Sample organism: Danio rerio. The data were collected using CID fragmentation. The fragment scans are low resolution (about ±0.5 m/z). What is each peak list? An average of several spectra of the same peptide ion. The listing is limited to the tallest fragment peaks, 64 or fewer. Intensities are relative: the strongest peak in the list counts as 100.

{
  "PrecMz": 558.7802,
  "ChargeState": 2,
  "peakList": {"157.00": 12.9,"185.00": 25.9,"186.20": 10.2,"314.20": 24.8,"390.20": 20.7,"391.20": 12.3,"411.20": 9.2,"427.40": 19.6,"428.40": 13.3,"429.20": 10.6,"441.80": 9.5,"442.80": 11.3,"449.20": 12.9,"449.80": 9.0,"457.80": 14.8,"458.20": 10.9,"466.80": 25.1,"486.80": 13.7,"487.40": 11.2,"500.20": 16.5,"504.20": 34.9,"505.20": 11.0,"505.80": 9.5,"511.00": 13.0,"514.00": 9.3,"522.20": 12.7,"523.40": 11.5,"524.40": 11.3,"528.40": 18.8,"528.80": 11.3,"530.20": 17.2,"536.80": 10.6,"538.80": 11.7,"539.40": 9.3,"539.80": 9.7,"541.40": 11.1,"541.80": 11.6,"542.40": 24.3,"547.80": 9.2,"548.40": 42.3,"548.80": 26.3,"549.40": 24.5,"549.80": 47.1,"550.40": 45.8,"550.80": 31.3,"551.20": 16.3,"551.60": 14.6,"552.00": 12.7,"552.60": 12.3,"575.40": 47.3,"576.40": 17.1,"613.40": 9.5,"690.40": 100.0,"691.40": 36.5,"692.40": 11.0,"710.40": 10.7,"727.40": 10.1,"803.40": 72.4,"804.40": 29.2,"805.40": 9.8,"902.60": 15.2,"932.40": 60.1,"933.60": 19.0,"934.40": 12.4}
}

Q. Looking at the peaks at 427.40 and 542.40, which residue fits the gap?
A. The gap equals 115.00 and corresponds to aspartate (D), which has a residue mass of 115.03.

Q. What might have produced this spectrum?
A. ALELDANNEK
Probability correct: 99%

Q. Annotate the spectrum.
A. 390.20 is y3 | 504.20 is y4 | 575.40 is y5 | 690.40 is y6 | 803.40 is y7 | 932.40 is y8 | 466.80 is y8(2+) | 185.00 is b2 | 314.20 is b3 | 427.40 is b4 | 542.40 is b5 | 613.40 is b6 | 727.40 is b7 | 710.40 is b7-17 | 549.80 is p-18(2+) | 505.20 is y4 M+1 | 576.40 is y5 M+1 | 691.40 is y6 M+1 | 804.40 is y7 M+1 | 933.60 is y8 M+1